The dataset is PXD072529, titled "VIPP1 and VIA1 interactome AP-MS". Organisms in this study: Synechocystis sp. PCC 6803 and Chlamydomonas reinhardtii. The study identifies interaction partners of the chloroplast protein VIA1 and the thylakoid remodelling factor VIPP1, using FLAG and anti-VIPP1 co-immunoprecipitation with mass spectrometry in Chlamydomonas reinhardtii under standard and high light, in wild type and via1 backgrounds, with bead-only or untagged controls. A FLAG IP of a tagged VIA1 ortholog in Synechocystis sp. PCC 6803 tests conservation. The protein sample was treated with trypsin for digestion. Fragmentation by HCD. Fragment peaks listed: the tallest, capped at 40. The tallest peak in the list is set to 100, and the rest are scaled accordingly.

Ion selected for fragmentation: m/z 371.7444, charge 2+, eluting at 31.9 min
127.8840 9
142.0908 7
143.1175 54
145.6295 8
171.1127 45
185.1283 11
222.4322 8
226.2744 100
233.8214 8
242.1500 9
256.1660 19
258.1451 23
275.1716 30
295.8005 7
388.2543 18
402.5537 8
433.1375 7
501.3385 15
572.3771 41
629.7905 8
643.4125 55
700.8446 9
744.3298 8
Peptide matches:
* AVAILQK [good, 95%]
PTMs: none; Calculated mass: 741.4749 Da; Cleavages seen: 4 of 6; Taxon: Chlamydomonas reinhardtii; Precursor neutral mass: 741.474 Da
Annotated peaks:
y2: 275.1716
y3: 388.2543
y4: 501.3385
y5: 572.3771
b2: 171.1127
b3: 242.1500
y2-NH3: 258.1451
a2: 143.1175
int(AI): 185.1283